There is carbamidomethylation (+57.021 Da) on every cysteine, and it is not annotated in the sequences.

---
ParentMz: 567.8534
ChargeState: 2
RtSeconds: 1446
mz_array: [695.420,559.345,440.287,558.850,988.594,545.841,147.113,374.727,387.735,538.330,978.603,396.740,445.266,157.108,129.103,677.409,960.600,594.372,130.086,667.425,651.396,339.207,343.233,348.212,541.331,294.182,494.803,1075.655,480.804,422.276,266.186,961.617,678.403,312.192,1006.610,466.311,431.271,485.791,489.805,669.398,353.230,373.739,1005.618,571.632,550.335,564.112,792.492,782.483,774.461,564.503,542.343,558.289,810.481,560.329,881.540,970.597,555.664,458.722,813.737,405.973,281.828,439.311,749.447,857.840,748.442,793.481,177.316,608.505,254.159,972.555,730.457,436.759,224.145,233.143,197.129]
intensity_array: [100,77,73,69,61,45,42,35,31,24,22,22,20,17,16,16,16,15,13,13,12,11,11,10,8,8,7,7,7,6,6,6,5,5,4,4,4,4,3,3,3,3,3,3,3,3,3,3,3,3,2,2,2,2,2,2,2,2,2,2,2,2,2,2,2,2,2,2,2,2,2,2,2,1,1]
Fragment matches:
147.113,y1+
343.233,y3+
440.287,y4+
541.331,y5+
669.398,y6+
782.483,y7+
881.540,y8+
978.603,y9+
489.805,y9++
254.159,b2+
353.230,b3+
466.311,b4+
594.372,b5+
695.420,b6+
348.212,b6++
396.740,b7++
445.266,b8++
988.594,b9+
494.803,b9++
129.103,y1-H2O+
130.086,y1-NH3+
422.276,y4-H2O+
960.600,y9-H2O+
480.804,y9-H2O++
677.409,b6-H2O+
678.403,b6-NH3+
339.207,b6-H2O++
774.461,b7-H2O+
387.735,b7-H2O++
436.759,b8-NH3++
970.597,b9-H2O+
485.791,b9-H2O++
667.425,a6+
558.850,p-H2O++
559.345,p-NH3++
197.129,PV internal
294.182,PPV internal
Candidates, best first: {"RPVLQTPPVK": 0.99}
Theoretical neutral mass: 1133.6921 Da | Precursor error: +0.1 ppm | Matched intensity: 76% | Bonds covered: 9 of 9 | Neutral mass: 1133.692 Da | Order not shown by the fragments: none

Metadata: Fragmentation = HCD. The peptides are synthetic standards.